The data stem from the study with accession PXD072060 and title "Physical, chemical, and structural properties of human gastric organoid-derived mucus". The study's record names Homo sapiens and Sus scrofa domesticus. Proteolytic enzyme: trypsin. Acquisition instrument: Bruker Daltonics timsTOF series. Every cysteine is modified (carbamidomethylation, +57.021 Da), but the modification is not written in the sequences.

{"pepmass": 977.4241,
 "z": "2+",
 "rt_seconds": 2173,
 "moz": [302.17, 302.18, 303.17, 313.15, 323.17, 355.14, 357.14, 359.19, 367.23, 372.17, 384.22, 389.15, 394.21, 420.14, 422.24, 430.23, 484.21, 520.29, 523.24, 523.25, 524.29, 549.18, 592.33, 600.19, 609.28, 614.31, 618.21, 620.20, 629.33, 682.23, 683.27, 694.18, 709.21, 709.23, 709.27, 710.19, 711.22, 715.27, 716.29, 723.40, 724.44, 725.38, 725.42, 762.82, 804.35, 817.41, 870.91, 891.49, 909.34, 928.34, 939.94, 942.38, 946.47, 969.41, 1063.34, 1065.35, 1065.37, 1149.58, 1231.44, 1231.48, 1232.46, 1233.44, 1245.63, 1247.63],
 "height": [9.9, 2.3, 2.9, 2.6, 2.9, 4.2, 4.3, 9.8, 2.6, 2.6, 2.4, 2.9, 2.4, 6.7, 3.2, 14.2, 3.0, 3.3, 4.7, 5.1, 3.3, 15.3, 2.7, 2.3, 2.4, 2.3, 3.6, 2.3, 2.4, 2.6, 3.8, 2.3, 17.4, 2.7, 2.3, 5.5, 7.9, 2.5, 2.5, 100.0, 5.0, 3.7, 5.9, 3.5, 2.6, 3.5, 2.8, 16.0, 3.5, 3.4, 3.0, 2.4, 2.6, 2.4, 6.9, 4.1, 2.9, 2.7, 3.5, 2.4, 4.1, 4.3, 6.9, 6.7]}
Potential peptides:
1. CCVECPPCPAPPVAGPSV (90%)
Mods: only the fixed ones
Error: +4.3 ppm
Protein: Immunoglobulin heavy constant gamma 2 (IGHG2, P01859)
Protein positions: 102-119
Protein's organism: Homo sapiens
Precursor neutral mass: 1952.834 Da
Order taken from the database: C1-V3, P6-C8, P9-A10, P11-V13, P16-V18
Identified fragments: 302.17 = y3, 359.19 = y4, 430.23 = y5, 723.40 = y8, 891.49 = y10, 1245.63 = y13, 420.14 = b3, 549.18 = b4, 709.21 = b5, 1063.34 = b8, 1231.44 = b10, 313.15 = internal-AGPS, 355.14 = internal-CPP, 389.15 = internal-CVE, 422.24 = internal-PPVAG